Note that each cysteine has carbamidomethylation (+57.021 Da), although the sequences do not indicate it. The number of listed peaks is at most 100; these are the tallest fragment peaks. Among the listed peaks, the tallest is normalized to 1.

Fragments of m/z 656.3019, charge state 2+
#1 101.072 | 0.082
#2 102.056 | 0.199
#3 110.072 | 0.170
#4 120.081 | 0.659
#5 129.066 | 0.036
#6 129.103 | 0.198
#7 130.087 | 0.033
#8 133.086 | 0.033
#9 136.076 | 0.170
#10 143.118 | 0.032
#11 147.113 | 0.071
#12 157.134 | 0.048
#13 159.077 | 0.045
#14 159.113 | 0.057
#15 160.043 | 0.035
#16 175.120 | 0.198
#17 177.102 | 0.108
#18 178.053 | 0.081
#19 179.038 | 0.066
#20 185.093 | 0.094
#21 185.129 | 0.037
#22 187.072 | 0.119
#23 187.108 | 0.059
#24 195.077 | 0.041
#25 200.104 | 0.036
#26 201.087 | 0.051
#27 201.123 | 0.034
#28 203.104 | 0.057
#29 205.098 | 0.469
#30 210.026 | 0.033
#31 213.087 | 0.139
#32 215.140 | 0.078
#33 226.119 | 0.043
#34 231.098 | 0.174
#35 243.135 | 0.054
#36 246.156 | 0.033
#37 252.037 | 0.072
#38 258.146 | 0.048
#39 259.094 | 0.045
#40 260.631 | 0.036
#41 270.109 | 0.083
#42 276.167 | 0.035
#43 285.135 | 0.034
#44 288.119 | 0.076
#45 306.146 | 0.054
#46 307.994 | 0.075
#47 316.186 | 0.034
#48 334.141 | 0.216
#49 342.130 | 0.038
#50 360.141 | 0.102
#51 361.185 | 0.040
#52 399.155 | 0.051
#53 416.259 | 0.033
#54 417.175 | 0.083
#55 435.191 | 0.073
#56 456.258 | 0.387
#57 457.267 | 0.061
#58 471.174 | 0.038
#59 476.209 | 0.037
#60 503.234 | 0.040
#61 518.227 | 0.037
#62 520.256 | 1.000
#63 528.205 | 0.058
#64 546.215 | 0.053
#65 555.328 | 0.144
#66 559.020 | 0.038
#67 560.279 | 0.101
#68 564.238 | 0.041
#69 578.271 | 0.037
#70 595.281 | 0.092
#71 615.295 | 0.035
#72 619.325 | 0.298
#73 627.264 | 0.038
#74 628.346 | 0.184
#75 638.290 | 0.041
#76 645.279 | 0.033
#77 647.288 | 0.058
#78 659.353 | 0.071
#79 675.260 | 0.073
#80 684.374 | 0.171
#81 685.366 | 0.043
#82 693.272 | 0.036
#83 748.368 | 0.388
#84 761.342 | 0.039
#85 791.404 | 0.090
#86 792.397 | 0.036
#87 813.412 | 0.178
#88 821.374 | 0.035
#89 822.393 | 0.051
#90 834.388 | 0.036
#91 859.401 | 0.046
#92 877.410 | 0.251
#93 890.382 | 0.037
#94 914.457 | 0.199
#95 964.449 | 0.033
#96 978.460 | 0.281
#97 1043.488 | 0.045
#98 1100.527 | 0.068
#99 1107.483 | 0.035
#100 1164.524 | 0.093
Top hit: FGETEEVPM(+15.99)TR
Match confidence: confident, 99%
Elemental formula: C55H86N14O21S
Calculated monoisotopic mass: 1310.5813 Da
Error: +6.1 ppm
Intensity explained: 65%
Bonds covered: 9 of 10
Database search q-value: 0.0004
Observed mass: 1310.589 Da
Residues the ladder does not order: P8-M9
Peak identities: y4 = 520.26, F immonium = 120.08, b2 = 205.10, y6 = 748.37, y4-CH4SO = 456.26, y5 = 619.33, y8 = 978.46, y7 = 877.41, b3 = 334.14, y8-CH4SO = 914.46, E immonium = 102.06, y1 = 175.12, y7-CH4SO = 813.41, internal-ET = 231.10, y6-CH4SO = 684.37, y5-CH4SO = 555.33, internal-ET-H2O = 213.09, internal-GE = 187.07, a2 = 177.10, internal-ETE = 360.14, y10 = 1164.52, b4-H2O = 417.18, internal-GET-H2O = 270.11, internal-GET = 288.12, b4 = 435.19, b6-H2O = 675.26, y10-CH4SO = 1100.53, precursor-H2O^2 = 647.29, internal-ET-CO = 203.10, a3 = 306.15, b5-H2O = 546.22, y7-H2O = 859.40, internal-GE-CO = 159.08, internal-EE = 259.09, y4-NH3 = 503.23, internal-ETE-H2O = 342.13, b6 = 693.27, y2 = 276.17

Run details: Proteolytic enzyme: trypsin. Precursors were fragmented using HCD; instrument: Q Exactive.